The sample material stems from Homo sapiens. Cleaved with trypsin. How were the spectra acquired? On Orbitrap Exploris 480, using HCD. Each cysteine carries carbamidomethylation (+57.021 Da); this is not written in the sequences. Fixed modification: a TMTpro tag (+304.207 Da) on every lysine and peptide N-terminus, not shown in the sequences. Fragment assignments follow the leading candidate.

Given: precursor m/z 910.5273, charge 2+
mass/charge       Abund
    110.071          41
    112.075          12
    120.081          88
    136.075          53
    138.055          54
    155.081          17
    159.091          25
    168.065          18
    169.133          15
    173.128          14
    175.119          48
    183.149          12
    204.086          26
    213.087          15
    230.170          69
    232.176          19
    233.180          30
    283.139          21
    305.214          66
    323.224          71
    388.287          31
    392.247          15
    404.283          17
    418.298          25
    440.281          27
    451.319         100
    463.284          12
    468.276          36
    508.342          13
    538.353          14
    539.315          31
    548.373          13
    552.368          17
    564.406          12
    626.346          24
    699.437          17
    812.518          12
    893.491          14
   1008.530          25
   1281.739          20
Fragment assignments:
451.319,y1
120.081,imm F
305.214,tag ion
136.075,imm Y
468.276,b1
539.315,b2
440.281,a1
1008.530,b7
1281.739,y9
699.437,y3
552.368,y2
893.491,b6
812.518,y4
Candidates:
1. YAPSGIDIFTK (near certain)
Modifications: only the fixed ones
Formula: C73[13C]14H136N14[15N]4O23
Calculated monoisotopic mass: 1819.0377 Da
Backbone bonds with an ion: 7 of 10
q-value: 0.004
Taxon: Homo sapiens
Residues whose order the peaks leave open: P3-I6